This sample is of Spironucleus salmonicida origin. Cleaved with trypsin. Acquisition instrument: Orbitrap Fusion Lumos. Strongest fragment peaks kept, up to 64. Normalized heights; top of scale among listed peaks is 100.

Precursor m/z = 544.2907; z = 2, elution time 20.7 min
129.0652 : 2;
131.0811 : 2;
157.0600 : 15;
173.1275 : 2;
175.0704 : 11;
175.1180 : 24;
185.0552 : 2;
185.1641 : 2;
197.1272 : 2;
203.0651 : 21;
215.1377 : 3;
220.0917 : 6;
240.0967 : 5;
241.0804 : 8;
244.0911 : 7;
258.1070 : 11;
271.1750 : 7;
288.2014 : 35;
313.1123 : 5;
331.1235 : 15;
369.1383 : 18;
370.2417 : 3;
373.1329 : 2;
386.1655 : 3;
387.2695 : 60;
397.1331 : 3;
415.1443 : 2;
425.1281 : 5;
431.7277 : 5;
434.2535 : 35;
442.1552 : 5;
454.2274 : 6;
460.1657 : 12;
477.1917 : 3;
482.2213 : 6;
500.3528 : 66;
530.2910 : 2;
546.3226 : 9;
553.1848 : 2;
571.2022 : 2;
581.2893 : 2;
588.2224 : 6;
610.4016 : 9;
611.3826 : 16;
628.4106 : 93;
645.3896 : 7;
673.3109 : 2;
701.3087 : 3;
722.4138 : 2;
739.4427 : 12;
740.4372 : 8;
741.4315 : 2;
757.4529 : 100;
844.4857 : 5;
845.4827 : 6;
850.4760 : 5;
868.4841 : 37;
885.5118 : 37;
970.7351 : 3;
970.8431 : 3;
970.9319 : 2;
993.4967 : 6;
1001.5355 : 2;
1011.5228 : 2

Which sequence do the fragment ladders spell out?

The precursor at m/z 544.2907, charge 2+, has a neutral mass of 1086.567 Da.

y-ion ladder, read starting at the C-terminus, from H2O plus a proton (19.018):
y1 175.1180: +156.1002 = R
y2 288.2014: +113.0834 = L/I
y3 387.2695: +99.0681 = V
y4 500.3528: +113.0833 = L/I
y5 628.4106: +128.0578 = Q
y6 757.4529: +129.0423 = E
y7 885.5118: +128.0589 = Q
Last y -> MH+ (whole peptide): 202.06 = a gap, perhaps A + M, or C + V, or D + S

b-ion ladder, read starting at the N-terminus, from a single proton (1.007):
b2 203.0651: +202.0578 = a gap, perhaps A + M, or C + V, or D + S
b3 331.1235: +128.0584 = Q
b4 460.1657: +129.0422 = E
b5 588.2224: +128.0567 = Q
b6 701.3087: +113.0863 = L/I
Interval from the last b ion to the full peptide (MH+ less H2O): 368.25 = a gap that this step does not resolve

That gives [202.0578]QEQLVLR; these steps do not settle the rest. I and L are not distinguished.

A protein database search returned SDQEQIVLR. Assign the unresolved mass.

202.0578: SD, 202.059 by calculation
Its calculated mass is 1086.567 Da, and the precursor gives 1086.567.

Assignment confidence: 99%
Marked peaks: 175.07 is a2, 175.12 is y1, 185.06 is b2-H2O, 203.07 is b2, 240.10 is internal-QE-H2O, 244.09 is internal-DQ, 258.11 is internal-QE, 271.18 is y2-NH3, 288.20 is y2, 313.11 is b3-H2O, 331.12 is b3, 370.24 is y3-NH3, 373.13 is internal-DQE, 386.17 is internal-QEQ, 387.27 is y3, 434.25 is y7-H2O^2, 442.16 is b4-H2O, 460.17 is b4, 500.35 is y4, 571.20 is b5-NH3, 588.22 is b5, 611.38 is y5-NH3, 628.41 is y5, 673.31 is a6, 701.31 is b6, 739.44 is y6-H2O, 757.45 is y6, 868.48 is y7-NH3, 885.51 is y7